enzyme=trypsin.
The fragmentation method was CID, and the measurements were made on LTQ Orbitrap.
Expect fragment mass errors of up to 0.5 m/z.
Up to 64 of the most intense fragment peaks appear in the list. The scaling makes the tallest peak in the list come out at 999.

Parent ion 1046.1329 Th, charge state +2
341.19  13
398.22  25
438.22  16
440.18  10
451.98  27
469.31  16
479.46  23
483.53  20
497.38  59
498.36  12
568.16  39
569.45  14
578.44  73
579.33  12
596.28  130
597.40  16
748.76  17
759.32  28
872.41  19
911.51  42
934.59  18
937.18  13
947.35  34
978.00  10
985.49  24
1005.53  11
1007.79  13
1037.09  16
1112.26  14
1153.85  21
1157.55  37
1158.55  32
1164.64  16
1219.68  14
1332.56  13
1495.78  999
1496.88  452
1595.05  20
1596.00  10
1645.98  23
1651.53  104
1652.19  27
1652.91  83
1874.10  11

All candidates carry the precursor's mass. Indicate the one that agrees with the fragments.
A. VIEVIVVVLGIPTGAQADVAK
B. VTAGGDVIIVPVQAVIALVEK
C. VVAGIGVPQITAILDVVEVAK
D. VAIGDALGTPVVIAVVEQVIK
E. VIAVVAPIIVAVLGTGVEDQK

Answer: C
Matching b and y ions: 4 for A, 0 for B, 19 for C, 1 for D and 0 for E.

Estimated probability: 0.99
Assigned peaks: 1495.78 y(14), 1496.88 y(14) M+1, 596.28 b(7), 1651.53 y(16), 578.44 b(7)-H2O, 497.38 b(6), 911.51 y(18)^2, 568.16 a(7), 1157.55 y(11), 947.35 y(19)^2, 1158.55 y(11) M+1, 759.32 y(7), 985.49 y(9), 479.46 b(6)-H2O, 1645.98 b(17), 872.41 y(8), 597.40 b(7) M+1, 1219.68 b(13), 579.33 b(7)-H2O M+1, 498.36 b(6) M+1, 1874.10 b(19)